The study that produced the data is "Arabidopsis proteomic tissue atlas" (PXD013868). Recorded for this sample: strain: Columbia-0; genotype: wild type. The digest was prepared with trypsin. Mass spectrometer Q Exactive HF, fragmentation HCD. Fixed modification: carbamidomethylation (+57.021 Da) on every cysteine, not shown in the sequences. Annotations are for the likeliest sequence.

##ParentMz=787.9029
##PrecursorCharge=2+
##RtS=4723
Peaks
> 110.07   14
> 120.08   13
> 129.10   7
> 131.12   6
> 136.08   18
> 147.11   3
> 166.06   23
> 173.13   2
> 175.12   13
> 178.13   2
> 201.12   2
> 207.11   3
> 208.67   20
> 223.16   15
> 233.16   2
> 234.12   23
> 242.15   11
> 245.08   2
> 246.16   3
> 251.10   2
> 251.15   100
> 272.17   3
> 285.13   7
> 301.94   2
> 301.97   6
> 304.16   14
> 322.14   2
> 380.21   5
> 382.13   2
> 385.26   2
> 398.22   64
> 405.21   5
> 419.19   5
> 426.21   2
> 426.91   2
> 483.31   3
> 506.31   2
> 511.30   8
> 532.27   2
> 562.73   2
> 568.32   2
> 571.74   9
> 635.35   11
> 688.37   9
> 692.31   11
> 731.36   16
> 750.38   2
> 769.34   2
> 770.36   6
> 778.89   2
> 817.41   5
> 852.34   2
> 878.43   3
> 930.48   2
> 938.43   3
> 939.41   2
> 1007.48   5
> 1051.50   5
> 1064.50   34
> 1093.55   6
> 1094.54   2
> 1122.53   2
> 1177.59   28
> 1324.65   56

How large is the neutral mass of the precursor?
Result 1573.791 Da; calc: (m/z − 1.00728) × 2.

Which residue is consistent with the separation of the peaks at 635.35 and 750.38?
They sit 115.03 apart, and that matches aspartate (D) (residue mass 115.03).

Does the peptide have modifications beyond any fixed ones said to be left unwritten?
No, none to report.

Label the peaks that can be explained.
Imm-H (110.07), Imm-F (120.08), y1+ (175.12), a2+ (223.16), int. DE (245.08), y2+ (246.16), b2+ (251.15), int. HF (285.13), b3-H2O+ (380.21), b3+ (398.22), a4+ (483.31), y4+ (506.31), b4+ (511.30), b5+ (568.32), y5+ (635.35), y12++ (731.36), y6+ (750.38), p-H2O++ (778.89), y7+ (878.43), y8+ (1007.48), b9-H2O+ (1051.50), y9+ (1064.50), y10+ (1177.59), y11+ (1324.65)

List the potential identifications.
LHFIGEQDEFLAR
Conf.: very strong

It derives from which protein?
O-fucosyltransferase 30 (OFUT30, Q1JPM5), residues 416 to 428; number of other genes with the same peptide: 2.